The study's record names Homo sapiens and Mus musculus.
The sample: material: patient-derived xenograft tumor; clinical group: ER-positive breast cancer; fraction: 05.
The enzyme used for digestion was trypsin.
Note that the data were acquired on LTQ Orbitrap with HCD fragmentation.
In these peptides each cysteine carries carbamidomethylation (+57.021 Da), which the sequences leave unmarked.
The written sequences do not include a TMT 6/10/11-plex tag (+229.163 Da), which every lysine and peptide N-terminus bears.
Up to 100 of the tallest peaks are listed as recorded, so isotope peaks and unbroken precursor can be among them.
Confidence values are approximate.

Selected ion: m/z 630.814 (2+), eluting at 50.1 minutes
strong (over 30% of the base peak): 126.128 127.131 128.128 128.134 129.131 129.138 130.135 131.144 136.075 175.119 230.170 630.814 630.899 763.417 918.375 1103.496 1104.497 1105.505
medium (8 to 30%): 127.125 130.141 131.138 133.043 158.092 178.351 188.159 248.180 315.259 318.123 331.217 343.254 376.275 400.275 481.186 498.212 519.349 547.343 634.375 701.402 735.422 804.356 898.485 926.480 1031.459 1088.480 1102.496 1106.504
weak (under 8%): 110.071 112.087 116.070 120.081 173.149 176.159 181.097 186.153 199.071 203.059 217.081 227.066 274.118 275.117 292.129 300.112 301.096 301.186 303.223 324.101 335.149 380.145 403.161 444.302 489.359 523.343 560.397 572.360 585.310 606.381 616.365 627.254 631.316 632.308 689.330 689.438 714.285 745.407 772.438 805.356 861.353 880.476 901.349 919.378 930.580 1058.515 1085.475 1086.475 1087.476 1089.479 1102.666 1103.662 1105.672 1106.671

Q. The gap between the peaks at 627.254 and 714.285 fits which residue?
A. Here the gap is 87.031, a match for serine (S) with its residue mass of 87.032.

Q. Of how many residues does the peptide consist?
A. It has 8 residues.

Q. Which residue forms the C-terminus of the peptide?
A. Arginine [R].

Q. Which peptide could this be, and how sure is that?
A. LGFSEYCR
Confidence: 0.99

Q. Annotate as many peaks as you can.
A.
  112.087 Imm-R-NH3
  120.081 Imm-F
  126.128 reporter
  127.125 reporter
  127.131 reporter
  128.128 reporter
  128.134 reporter
  129.131 reporter
  129.138 reporter
  130.135 reporter
  130.141 reporter
  131.138 reporter
  131.144 reporter
  133.043 Imm-C(cam)
  136.075 Imm-Y
  158.092 y1-NH3
  175.119 y1
  199.071 int. SE-H2O
  217.081 int. SE
  230.170 tag ion
  274.118 int. GFS-H2O
  292.129 int. GFS
  315.259 a1
  318.123 y2-NH3
  324.101 int. YC
  335.149 y2
  343.254 b1
  380.145 int. SEY
  400.275 b2
  481.186 y3-NH3
  498.212 y3
  519.349 a3
  547.343 b3
  606.381 a4
  616.365 b4-H2O
  627.254 y4
  630.814 p^2
  631.316 p^2 iso1
  634.375 b4
  714.285 y5
  735.422 a5
  745.407 b5-H2O
  763.417 b5
  861.353 y6
  898.485 a6
  901.349 y7-NH3
  918.375 y7
  919.378 y7 iso1
  926.480 b6

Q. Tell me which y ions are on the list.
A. y1, y2, y3, y4, y5, y6 and y7.

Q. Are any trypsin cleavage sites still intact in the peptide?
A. Count: 0.

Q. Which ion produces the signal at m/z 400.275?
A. Assignment for m/z 400.275: b2, i.e. the first 2 residues (LG), charge 1+.